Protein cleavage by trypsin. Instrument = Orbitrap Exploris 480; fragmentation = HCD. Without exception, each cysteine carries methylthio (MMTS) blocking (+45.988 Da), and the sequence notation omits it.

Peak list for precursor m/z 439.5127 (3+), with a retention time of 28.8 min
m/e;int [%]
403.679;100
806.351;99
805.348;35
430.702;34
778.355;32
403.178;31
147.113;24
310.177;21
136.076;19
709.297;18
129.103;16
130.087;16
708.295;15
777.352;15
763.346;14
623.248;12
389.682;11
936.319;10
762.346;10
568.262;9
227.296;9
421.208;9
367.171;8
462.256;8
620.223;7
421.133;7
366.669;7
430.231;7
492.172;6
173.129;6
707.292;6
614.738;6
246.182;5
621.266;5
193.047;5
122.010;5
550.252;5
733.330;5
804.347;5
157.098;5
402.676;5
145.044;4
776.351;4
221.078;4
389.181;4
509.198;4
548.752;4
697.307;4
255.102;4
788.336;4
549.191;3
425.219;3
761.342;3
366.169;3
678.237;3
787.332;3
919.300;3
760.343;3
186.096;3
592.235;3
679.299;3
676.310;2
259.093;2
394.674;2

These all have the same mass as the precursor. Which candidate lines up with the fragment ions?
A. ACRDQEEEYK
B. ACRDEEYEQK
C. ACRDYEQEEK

A, which is ACRDQEEEYK.

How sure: secure, 99%
Peak assignments: [(129.103, "y1-H2O"), (130.087, "y1-NH3"), (136.076, "immonium Y"), (147.113, "y1"), (193.047, "a2"), (310.177, "y2"), (366.169, "y8 3+"), (421.208, "y3-H2O"), (492.172, "b4"), (548.752, "y8 2+"), (550.252, "y4-H2O"), (568.262, "y4"), (592.235, "a5"), (614.738, "y9-NH3 2+"), (620.223, "b5"), (623.248, "y9 2+"), (679.299, "y5-H2O"), (697.307, "y5")]